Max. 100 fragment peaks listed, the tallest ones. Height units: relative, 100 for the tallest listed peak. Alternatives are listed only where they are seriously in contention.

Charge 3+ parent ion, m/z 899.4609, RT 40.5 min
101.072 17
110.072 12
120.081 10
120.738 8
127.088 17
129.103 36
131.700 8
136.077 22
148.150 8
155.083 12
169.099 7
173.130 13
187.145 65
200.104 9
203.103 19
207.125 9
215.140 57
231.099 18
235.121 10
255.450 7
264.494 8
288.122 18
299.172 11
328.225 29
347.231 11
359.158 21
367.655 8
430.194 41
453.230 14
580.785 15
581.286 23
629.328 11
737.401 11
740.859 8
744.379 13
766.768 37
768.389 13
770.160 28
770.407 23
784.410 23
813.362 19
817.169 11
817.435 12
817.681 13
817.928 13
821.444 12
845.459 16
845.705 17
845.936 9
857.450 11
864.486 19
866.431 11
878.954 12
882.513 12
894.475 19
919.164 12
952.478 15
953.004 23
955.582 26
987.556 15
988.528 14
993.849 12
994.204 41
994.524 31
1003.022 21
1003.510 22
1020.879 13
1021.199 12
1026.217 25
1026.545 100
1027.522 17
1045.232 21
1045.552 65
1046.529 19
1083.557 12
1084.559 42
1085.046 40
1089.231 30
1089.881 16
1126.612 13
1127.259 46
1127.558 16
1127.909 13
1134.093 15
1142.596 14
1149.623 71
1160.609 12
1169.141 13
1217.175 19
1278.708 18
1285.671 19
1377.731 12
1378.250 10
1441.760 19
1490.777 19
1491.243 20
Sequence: TEQAVYTFDSIYGEHPALLDVLSK
Confidence in the match: firm
Alternative assignments: none found
Mods: none | Elemental formula: C123H186N28O40 | Calculated monoisotopic mass: 2695.3381 Da | Precursor error: +8.4 ppm | Intensity explained: 26% | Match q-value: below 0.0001 | Protein match: Arginine utilization regulatory protein RocR (DEACI_2444, A0A8S0Y381) | Location: 144-167 | Organism: Acididesulfobacillus acetoxydans | Order not shown by the fragments: T1-E2, S10-I11, G13-H15, P16-V21, L22-K24
Annotated peaks: 347.231 y3 +LSK; 955.582 y9; 1278.708 y12 +GEH; 1441.760 y13 +Y; 821.444 y15++ +SI; 878.954 y16++ +D; 952.478 y17++ +F; 1003.022 y18++ +T; 1084.559 y19++ +Y; 1134.093 y20++ +V; 231.099 b2 +TE; 359.158 b3 +Q; 430.194 b4 +A; 129.103 y1-H2O; 215.140 y4-NH3++; 994.524 y18-NH3++; 1160.609 y21-H2O++; 203.103 a2; 299.172 QAV internal; 101.072 immonium Q; 110.072 immonium H; 120.081 immonium F; 136.077 immonium Y

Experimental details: Taxon: Acididesulfobacillus acetoxydans. Recorded for this sample: strain: DSM 29876; material: cells; medium: anoxic basal medium with glycerol and yeast extract; time: mid-exponential phase; treatment: sulfate as electron acceptor (20 mM sulfate). Protease: trypsin. Measured on Orbitrap Exploris 480 (HCD).